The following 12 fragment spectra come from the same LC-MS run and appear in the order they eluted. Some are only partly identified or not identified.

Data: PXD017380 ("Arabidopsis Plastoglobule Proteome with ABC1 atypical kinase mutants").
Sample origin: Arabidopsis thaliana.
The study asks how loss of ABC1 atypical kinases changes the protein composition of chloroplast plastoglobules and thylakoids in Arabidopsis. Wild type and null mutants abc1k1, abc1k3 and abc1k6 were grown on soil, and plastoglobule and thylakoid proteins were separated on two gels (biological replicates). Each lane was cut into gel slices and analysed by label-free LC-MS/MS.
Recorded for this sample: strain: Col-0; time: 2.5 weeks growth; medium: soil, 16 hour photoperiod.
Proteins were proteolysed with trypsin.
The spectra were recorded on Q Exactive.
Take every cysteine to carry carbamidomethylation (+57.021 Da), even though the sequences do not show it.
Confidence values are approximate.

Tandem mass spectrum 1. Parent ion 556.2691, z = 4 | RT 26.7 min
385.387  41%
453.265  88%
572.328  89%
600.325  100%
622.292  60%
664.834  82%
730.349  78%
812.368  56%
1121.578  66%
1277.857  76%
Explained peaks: 453.265 [b5], 572.328 [a6], 600.325 [b6], 622.292 [y11^2], 730.349 [y13^2]
Candidate: RAPAGFYDTADEDRPADQVK (60%); other (40%)

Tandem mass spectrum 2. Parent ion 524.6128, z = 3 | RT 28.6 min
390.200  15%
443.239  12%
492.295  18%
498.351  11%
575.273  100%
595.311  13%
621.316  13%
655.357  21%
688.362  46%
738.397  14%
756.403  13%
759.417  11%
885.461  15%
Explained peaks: 390.200 [y3], 492.295 [b5], 575.273 [y5], 655.357 [b6], 688.362 [y6], 738.397 [b7-18], 756.403 [b7]
Candidate: ALGHLYTQLGQNEK (90%)
Backbone bonds with an ion: 6 of 13 | Order not fixed by the main ion series: A1-L5, G10-Q11, N12-K14

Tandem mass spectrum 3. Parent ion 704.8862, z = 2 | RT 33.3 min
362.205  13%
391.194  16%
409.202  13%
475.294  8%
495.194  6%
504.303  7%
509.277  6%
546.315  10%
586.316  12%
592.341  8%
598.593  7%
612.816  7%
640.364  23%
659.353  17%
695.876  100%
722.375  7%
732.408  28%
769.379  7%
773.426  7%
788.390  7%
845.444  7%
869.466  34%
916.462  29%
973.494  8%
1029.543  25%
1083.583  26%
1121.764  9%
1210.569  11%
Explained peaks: 362.205 [y3], 475.294 [y4], 640.364 [y11^2], 659.353 [b6-18], 695.876 [parent-18^2], 732.408 [y6], 845.444 [b7-18], 869.466 [y7], 916.462 [b8-18], 1029.543 [b9-18], 1083.583 [y9]
Candidate: EPVTLHWALSQK (99%)
Backbone bonds with an ion: 6 of 11 | Order not fixed by the main ion series: P2-V3, T4-L5, W7-A8, S10-K12

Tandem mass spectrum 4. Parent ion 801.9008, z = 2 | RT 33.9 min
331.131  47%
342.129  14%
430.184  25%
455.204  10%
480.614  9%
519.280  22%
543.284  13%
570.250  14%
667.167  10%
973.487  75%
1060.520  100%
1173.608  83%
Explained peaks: 331.131 [b3], 342.129 [int PDE], 519.280 [y5], 543.284 [b5], 973.487 [y9], 1060.520 [y10], 1173.608 [y11]
Candidate: DSQVLSPDEIDVASK (90%)
Backbone bonds with an ion: 5 of 14 | Order not fixed by the main ion series: D1-Q3, P7-I10, D11-K15

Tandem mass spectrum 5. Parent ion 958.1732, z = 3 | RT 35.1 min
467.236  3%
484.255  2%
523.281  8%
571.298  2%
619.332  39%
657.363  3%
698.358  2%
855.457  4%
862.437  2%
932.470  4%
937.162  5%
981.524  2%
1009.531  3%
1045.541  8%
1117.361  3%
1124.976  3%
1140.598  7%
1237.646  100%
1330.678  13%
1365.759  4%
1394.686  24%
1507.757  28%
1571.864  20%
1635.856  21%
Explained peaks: 523.281 [b9^2], 619.332 [y13^2], 657.363 [y7], 698.358 [b6], 855.457 [y9], 932.470 [b8], 1009.531 [b18^2], 1045.541 [b9], 1140.598 [y12], 1237.646 [y13], 1330.678 [b12-64], 1365.759 [y14], 1394.686 [b12], 1507.757 [b13], 1571.864 [b14-64], 1635.856 [b14]
Candidate: M(ox)RPLSPYAIYADLKPPTSPTPASTGPK (90%)
Backbone bonds with an ion: 9 of 26 | Order not fixed by the main ion series: M1-P6, Y7-A8, Y10-D12, P16-S18, P19-T20, P21-K27

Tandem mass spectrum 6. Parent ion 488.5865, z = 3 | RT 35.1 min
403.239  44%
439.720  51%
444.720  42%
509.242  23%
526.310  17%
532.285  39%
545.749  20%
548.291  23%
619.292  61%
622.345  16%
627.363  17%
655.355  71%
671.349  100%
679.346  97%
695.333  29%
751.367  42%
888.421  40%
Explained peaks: 444.720 [y8^2], 509.242 [y5], 545.749 [y10^2], 619.292 [y11^2], 751.367 [y7], 888.421 [y8]
Candidate: ILFAMHELGMSSK (90%)
Backbone bonds with an ion: 5 of 12 | Order not fixed by the main ion series: A4-M5, E7-L8, G9-K13

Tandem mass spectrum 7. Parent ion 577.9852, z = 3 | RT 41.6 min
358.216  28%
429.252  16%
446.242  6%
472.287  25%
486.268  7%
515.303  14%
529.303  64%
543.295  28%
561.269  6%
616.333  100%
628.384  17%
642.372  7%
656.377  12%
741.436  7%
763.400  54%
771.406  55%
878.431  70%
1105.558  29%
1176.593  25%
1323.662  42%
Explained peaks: 358.216 [int PIF], 429.252 [int PIFA], 529.303 [y5], 543.295 [int PIFAGG], 616.333 [y6], 741.436 [b8], 763.400 [y7], 878.431 [y8], 1105.558 [y11], 1176.593 [y12], 1323.662 [y13]
Candidate: VVPIFAGGLDFSGPVEK (99%)
Backbone bonds with an ion: 8 of 16 | Order not fixed by the main ion series: V1-I4, G13-K17

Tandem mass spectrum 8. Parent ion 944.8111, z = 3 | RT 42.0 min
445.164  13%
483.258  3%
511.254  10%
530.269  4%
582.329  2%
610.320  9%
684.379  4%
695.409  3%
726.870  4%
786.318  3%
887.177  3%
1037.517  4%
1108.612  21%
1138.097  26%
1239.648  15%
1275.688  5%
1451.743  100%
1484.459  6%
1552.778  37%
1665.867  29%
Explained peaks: 445.164 [b4], 511.254 [int PDGAVA], 684.379 [y6], 1108.612 [y10], 1138.097 [y22^2], 1239.648 [y11], 1451.743 [y13], 1552.778 [y14], 1665.867 [y15]
Candidate: GEEEIPDGAVAVLTPDMPDVLSHVSVR (90%)
Backbone bonds with an ion: 8 of 26 | Order not fixed by the main ion series: G1-E4, P6-V12, P15-D16, P18-L21, S22-R27

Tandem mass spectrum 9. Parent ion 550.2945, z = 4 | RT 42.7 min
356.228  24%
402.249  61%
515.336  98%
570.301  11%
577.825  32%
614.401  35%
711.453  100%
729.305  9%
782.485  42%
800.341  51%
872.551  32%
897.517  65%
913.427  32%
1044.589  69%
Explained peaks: 356.228 [y6^2], 402.249 [y3], 515.336 [y4], 577.825 [y10-18^2], 614.401 [y5], 711.453 [y6], 782.485 [y7], 800.341 [b8], 897.517 [y8], 913.427 [b9], 1044.589 [y9]
Candidate: ALGEAQDDILQFDAPVLINR (90%)
Backbone bonds with an ion: 9 of 19 | Order not fixed by the main ion series: A1-D8, L10-Q11, I18-R20

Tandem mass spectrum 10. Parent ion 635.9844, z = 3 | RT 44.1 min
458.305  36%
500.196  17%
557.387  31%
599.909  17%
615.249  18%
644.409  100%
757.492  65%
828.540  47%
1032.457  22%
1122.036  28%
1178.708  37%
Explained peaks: 458.305 [y4], 500.196 [b5-18], 557.387 [y5], 644.409 [y6], 757.492 [y7], 828.540 [y8]
Candidate: EATESYM(ox)SYALSVLLGR (90%)
Backbone bonds with an ion: 5 of 16 | Order not fixed by the main ion series: E1-Y9, L14-R17

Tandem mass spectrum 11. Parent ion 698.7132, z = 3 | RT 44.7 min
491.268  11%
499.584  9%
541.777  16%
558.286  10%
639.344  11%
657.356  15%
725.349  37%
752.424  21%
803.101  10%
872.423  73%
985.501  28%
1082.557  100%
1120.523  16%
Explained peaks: 541.777 [y9^2], 558.286 [b6], 639.344 [b7-18], 657.356 [b7], 725.349 [y6], 752.424 [b8-18], 872.423 [y7], 985.501 [y8], 1082.557 [y9]
Candidate: TLGTNAVLLEPIFSFSEQK (90%)
Backbone bonds with an ion: 6 of 18 | Order not fixed by the main ion series: T1-A6, L8-E10, S14-K19

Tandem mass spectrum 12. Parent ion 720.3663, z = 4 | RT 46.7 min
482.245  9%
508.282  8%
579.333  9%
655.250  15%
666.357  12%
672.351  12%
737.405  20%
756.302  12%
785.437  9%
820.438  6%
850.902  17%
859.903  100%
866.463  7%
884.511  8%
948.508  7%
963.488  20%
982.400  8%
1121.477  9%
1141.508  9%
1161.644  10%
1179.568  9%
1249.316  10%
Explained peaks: 482.245 [y9^2], 508.282 [y4], 579.333 [y5], 666.357 [y6], 672.351 [int PLFWQ], 737.405 [y7], 785.437 [int PLFWQL], 820.438 [b6], 850.902 [y16-18^2], 859.903 [y16^2], 948.508 [b7], 963.488 [y9], 1179.568 [y11]
Candidate: YLPLFWQLVPPSEEDTPEASAAYVR (90%)
Backbone bonds with an ion: 9 of 24 | Order not fixed by the main ion series: Y1-W6, L8-V9, P10-E14, D15-T16, P17-E18, A22-R25